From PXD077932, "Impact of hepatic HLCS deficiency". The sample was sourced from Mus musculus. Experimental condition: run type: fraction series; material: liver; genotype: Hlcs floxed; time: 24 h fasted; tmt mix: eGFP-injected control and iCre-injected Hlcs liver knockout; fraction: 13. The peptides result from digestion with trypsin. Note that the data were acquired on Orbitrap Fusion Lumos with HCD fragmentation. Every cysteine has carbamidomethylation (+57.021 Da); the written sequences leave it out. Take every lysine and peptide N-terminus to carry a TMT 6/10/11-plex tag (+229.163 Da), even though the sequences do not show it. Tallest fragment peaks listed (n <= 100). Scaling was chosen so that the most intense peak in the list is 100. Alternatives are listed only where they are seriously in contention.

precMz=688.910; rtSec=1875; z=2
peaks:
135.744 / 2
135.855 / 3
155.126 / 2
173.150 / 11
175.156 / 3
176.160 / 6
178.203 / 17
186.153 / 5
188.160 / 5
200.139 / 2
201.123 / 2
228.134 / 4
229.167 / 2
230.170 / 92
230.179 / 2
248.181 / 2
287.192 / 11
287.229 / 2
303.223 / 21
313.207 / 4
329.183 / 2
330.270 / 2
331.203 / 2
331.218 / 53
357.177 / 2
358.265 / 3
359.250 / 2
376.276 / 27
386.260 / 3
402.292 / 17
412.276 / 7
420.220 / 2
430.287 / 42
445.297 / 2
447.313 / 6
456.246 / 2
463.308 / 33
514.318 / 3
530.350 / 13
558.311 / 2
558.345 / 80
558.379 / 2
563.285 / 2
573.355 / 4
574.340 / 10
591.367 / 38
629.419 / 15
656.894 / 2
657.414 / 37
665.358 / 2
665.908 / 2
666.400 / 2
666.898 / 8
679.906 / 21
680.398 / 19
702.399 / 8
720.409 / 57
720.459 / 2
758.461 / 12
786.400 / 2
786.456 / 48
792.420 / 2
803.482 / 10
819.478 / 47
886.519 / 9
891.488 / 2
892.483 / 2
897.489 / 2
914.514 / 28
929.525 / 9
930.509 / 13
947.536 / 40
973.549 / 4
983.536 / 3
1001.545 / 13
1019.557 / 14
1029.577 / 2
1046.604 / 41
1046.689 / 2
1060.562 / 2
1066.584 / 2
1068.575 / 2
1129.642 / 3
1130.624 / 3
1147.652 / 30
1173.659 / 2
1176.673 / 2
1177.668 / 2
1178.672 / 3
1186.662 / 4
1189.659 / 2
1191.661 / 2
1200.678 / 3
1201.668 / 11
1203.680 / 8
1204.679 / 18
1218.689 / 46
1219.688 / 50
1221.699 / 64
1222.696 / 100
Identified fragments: 376.28 is y(1), 463.31 is y(2), 591.37 is y(3), 720.41 is y(4), 819.48 is y(5), 947.54 is y(6), 1046.60 is y(7), 331.22 is b(1), 430.29 is b(2), 558.35 is b(3), 657.41 is b(4), 786.46 is b(5), 914.51 is b(6), 1001.55 is b(7), 358.27 is y(1)-H2O, 359.25 is y(1)-NH3, 445.30 is y(2)-H2O, 573.36 is y(3)-H2O, 574.34 is y(3)-NH3, 702.40 is y(4)-H2O, 929.53 is y(6)-H2O, 930.51 is y(6)-NH3, 1029.58 is y(7)-NH3, 412.28 is b(2)-H2O, 897.49 is b(6)-NH3, 983.54 is b(7)-H2O, 303.22 is a(1), 402.29 is a(2), 530.35 is a(3), 629.42 is a(4), 758.46 is a(5), 886.52 is a(6), 973.55 is a(7), 679.91 is p-H2O(2+), 680.40 is p-NH3(2+), 200.14 is int(VQ-CO), 228.13 is int(VQ), 357.18 is int(QVE), 456.25 is int(VQVE), 230.17 is intact tag
Candidate: TVQVEQSK
Estimated confidence: almost certain
Could also be: none
Monoisotopic mass: 1375.8077 Da; Share of listed intensity explained: 63%; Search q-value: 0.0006; Protein match: Septin-7 (Septin7, O55131); Protein's organism: Mus musculus; Neutral mass: 1375.805 Da; Residues whose order the peaks leave open: none